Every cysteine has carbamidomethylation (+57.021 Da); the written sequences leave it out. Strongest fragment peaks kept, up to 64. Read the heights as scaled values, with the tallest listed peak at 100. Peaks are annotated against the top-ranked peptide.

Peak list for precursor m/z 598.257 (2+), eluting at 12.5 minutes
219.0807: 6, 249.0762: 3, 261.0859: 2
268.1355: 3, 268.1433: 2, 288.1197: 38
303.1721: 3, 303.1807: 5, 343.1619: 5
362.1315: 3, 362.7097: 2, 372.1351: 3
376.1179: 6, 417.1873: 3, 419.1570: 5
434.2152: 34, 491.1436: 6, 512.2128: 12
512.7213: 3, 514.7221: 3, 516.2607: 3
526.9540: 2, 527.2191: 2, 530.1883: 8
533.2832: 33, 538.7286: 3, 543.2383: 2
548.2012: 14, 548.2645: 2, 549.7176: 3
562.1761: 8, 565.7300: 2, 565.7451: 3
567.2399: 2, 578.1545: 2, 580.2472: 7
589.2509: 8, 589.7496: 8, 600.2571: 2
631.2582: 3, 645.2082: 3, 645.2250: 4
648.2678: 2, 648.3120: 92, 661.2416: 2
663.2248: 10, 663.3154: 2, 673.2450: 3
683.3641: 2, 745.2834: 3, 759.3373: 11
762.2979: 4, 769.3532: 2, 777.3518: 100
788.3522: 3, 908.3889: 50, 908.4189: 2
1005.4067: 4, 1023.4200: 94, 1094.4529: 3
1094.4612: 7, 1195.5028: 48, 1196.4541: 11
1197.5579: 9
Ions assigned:
777.3518,y(6)
1023.4200,y(8)
648.3120,y(5)
908.3889,y(7)
1195.5028,precursor
288.1197,b(3)
434.2152,y(3)
533.2832,y(4)
548.2012,b(5)
512.2128,y(8)++
759.3373,y(6)-H2O
663.2248,b(6)
589.7496,precursor-NH3++
530.1883,b(5)-H2O
589.2509,precursor-H2O++
1094.4612,y(9)
376.1179,int. DME
491.1436,int. DMED
303.1807,y(2)
419.1570,b(4)
645.2250,b(6)-H2O
762.2979,b(7)
1005.4067,y(8)-H2O
417.1873,y(3)-NH3
538.7286,y(9)-H2O++
516.2607,y(4)-NH3
Candidate: TADMEDVMQR
ID confidence: very high
Mods: none | Elemental formula: C46H78N14O19S2 | Explained intensity: 83% | Bond coverage: 8 of 9 | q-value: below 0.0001 | Measured neutral mass: 1194.499 Da | Stretches of unproven order: Q9-R10

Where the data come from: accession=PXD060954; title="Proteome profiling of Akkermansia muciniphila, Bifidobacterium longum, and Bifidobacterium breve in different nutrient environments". Organism of origin: Akkermansia muciniphila ATCC BAA-835. Sample details: strain: ATCC BAA-835; treatment: monoculture; medium: BHI base medium; material: cell pellet; time: 24 h. Proteins were cut into peptides with trypsin. Mass spectrometer: timsTOF Pro.